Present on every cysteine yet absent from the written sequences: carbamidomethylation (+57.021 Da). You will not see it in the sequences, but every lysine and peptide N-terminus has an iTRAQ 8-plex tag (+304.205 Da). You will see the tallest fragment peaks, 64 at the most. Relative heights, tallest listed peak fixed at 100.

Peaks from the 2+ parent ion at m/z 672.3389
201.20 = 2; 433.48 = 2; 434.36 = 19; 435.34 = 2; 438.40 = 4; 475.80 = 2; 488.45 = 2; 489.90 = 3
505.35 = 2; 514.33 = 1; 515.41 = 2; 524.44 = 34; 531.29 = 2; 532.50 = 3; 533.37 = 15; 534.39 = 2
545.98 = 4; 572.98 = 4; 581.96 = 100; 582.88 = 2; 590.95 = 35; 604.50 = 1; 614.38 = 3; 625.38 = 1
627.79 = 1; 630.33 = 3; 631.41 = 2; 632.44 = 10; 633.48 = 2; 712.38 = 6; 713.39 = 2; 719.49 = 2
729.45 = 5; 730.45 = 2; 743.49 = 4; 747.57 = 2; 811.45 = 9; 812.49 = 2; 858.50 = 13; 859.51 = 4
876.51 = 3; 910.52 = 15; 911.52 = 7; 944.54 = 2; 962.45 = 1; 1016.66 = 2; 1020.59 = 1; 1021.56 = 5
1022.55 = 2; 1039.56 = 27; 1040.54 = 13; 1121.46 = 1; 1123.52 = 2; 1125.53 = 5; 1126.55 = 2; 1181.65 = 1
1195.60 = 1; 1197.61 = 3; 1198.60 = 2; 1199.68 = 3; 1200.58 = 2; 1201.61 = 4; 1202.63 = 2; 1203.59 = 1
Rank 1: EVVSRGDDY
Probability correct: 0.99
Modified residues: only the fixed ones
Molecular formula: C50[13C]7H90N15[15N]O21
Bond coverage: 6 of 8
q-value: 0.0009
Annotation: 434.36 = b1, 435.34 = b1 M+1, 505.35 = a2, 515.41 = b2-H2O, 524.44 = b7++, 533.37 = b2, 534.39 = b2 M+1, 581.96 = b8++, 604.50 = a3, 614.38 = b3-H2O, 632.44 = b3, 633.48 = b3 M+1, 712.38 = y6, 713.39 = y6 M+1, 719.49 = b4, 811.45 = y7, 812.49 = y7 M+1, 858.50 = b5-NH3, 859.51 = b5-NH3 M+1, 910.52 = y8, 911.52 = y8 M+1

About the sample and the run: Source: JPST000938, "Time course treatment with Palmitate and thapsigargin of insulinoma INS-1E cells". The sample comes from Rattus rattus. Sample details: material: INS-1E insulinoma cells; strain: INS-1E. Digestion enzyme: trypsin. These are CID spectra acquired on LTQ Orbitrap Velos. Expect fragment mass errors of up to 0.5 m/z.